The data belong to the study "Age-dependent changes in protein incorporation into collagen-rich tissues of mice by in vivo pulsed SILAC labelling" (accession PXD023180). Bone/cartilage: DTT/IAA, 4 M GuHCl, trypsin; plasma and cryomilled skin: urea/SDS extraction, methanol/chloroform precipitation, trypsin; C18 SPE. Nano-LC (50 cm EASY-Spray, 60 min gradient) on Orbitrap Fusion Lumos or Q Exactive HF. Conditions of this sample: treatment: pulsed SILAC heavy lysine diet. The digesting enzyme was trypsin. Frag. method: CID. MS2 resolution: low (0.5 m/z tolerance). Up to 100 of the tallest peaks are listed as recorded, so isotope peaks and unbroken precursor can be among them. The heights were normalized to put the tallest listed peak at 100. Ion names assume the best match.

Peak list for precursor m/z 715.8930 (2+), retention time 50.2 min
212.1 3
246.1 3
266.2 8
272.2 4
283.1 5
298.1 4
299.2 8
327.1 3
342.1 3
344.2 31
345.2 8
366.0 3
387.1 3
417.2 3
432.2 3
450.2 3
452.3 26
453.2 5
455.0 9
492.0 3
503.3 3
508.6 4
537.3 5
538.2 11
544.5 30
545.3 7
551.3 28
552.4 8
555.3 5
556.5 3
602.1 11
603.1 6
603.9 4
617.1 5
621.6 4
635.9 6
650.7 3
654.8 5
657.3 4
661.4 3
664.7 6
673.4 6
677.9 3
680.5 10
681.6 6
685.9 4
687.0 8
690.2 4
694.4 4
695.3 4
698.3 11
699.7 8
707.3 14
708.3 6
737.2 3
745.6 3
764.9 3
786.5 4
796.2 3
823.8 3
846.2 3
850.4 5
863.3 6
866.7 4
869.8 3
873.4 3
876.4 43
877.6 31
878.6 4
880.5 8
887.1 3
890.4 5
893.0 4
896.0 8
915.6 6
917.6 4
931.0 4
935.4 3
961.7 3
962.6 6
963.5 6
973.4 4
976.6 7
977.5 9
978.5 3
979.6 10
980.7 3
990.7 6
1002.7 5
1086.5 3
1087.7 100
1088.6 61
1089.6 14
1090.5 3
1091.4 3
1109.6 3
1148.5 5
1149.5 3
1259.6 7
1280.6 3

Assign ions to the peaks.
y(2) (266.2), y(3) (452.3), y(4) (551.3), y(5) (664.7), y(7) (876.4), y(8) (990.7), y(9) (1087.7), y(9)++ (544.5), y(12)++ (680.5), b(4) (344.2), b(6) (555.3), b(9) (880.5), b(10) (979.6), b(3)-H2O (212.1), b(4)-NH3 (327.1), b(6)-H2O (537.3), b(6)-NH3 (538.2), precursor-H2O++ (707.3), y(3) 13C (453.2), y(4) 13C (552.4), y(7) 13C (877.6), b(10) 13C (980.7), y(9) 13C (1088.6)

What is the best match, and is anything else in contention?
#1 ATGNPNPDIVWLK[Label:13C(6)]: 99%

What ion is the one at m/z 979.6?
Ion b(10) is the peak at m/z 979.6: the first 10 residues (ATGNPNPDIV), charge 1+.

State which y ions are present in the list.
y2, y3, y4, y5, y7, y8, y9 and y12.

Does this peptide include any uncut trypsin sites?
Missed cleavages: none.

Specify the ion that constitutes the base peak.
The peak at m/z 1087.7 is y(9): the last 9 residues (PNPDIVWLK), charge 1+.